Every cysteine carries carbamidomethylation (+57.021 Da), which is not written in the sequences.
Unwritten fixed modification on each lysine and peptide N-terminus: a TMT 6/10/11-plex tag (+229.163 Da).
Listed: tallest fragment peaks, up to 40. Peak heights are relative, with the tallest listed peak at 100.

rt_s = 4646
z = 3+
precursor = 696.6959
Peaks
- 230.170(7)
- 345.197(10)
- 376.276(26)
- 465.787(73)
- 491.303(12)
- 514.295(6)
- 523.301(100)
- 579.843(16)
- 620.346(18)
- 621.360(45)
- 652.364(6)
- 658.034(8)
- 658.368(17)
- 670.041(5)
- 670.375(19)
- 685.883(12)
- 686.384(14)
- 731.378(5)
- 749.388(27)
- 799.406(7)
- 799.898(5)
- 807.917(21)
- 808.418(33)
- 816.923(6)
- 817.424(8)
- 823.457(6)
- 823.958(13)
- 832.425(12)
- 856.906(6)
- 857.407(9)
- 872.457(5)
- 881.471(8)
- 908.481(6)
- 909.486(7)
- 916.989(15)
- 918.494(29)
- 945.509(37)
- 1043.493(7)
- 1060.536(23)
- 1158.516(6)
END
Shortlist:
1. DKLDDLT[+79.9663]EEDK [secure, 99%]
Molecular formula: C78[13C]12H150N16[15N]3O34P
Monoisotopic mass: 2087.0644 Da
Bonds covered: 8 of 10
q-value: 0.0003
Protein's organism: Plasmodium falciparum
Observed mass: 2087.066 Da
Marked peaks:
230.170 cleaved tag
345.197 b1
376.276 y1
465.787 b4^2+
491.303 y2
514.295 b5-H2O^2+
523.301 b5^2+
579.843 b6^2+
620.346 y3
621.360 b7-H3PO4^2+
685.883 b8-H3PO4^2+
686.384 b8-H3PO4^2+ isotope
731.378 y4-H2O
749.388 y4
807.917 b10-H3PO4^2+
808.418 b10-H3PO4^2+ isotope
823.457 y10-H3PO4^2+
832.425 y5-H3PO4
856.906 b10^2+
857.407 b10^2+ isotope
945.509 y6-H3PO4
1043.493 y6
1060.536 y7-H3PO4
1158.516 y7

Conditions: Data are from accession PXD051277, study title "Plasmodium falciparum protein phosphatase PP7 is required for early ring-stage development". Sample species: Plasmodium falciparum 3D7. Sample details: strain: 3D7 DiCre PP7-HA:loxP; material: schizonts (saponin-lysed parasite pellet); medium: RPMI 1640 with Albumax II in human erythrocytes; extract: SMOAC phosphopeptide enrichment, basic reversed-phase fractionation; tmt channels: vehicle (DMSO) vs rapamycin-induced PP7 disruption, 5 each; fraction: fraction 4. Protein digestion was performed with trypsin. The spectra come from Orbitrap Eclipse, and fragmentation was by CID.